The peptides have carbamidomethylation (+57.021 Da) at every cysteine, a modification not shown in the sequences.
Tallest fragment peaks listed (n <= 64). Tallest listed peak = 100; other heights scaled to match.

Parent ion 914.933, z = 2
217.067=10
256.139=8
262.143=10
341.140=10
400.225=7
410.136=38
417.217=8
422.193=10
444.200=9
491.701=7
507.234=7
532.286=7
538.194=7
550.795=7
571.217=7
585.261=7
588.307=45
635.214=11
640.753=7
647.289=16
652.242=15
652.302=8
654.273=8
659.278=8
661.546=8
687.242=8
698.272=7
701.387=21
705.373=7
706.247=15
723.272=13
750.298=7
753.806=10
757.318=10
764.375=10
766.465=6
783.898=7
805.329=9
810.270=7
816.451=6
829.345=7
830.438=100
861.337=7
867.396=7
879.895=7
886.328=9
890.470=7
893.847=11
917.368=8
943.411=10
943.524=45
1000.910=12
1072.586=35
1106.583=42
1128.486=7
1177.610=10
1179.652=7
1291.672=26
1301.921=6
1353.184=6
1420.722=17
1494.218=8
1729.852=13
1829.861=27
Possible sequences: {"M[Oxidation]DFQNAYIELGGLGER": "99%"}
Mods: oxidation on M1
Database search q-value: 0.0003
Source protein: Sodium/potassium-transporting ATPase subunit alpha-4 (Atp1a4, Q9WV27)
Position in protein: 546-561
Protein's organism: Mus musculus
Neutral mass: 1827.851 Da
Interpreted peaks:
217.067=10 = ?
256.139=8 = ?
262.143=10 = ?
341.140=10 = ?
400.225=7 = ?
410.136=38 = b3
417.217=8 = ?
422.193=10 = ?
444.200=9 = ?
491.701=7 = ?
507.234=7 = ?
532.286=7 = ?
538.194=7 = b4
550.795=7 = ?
571.217=7 = ?
585.261=7 = ?
588.307=45 = y6
635.214=11 = b5-NH3
640.753=7 = ?
647.289=16 = ?
652.242=15 = b5
652.302=8 = ?
654.273=8 = ?
659.278=8 = b6-CH4SO
661.546=8 = ?
687.242=8 = ?
698.272=7 = ?
701.387=21 = y7
705.373=7 = ?
706.247=15 = b6-NH3
723.272=13 = b6
750.298=7 = ?
753.806=10 = ?
757.318=10 = ?
764.375=10 = ?
766.465=6 = ?
783.898=7 = y14^2+
805.329=9 = ?
810.270=7 = ?
816.451=6 = ?
829.345=7 = ?
830.438=100 = y8
861.337=7 = ?
867.396=7 = ?
879.895=7 = ?
886.328=9 = b7
890.470=7 = ?
893.847=11 = ?
917.368=8 = ?
943.411=10 = ?
943.524=45 = y9
1000.910=12 = ?
1072.586=35 = ?
1106.583=42 = y10
1128.486=7 = b9
1177.610=10 = y11
1179.652=7 = ?
1291.672=26 = y12
1301.921=6 = ?
1353.184=6 = ?
1420.722=17 = ?
1494.218=8 = ?
1729.852=13 = ?
1829.861=27 = ?

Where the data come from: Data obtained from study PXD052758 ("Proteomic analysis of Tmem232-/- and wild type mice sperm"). Organism: Mus musculus. Sample details: material: sperm from caudal epididymis; time: 8 weeks old; multiplexed genotypes: Tmem232 knockout and wild type. The peptides result from digestion with trypsin. Spectra from timsTOF Pro. These are deconvoluted peaks, so an ion of higher charge, the precursor included, can appear at its 1+ m/z.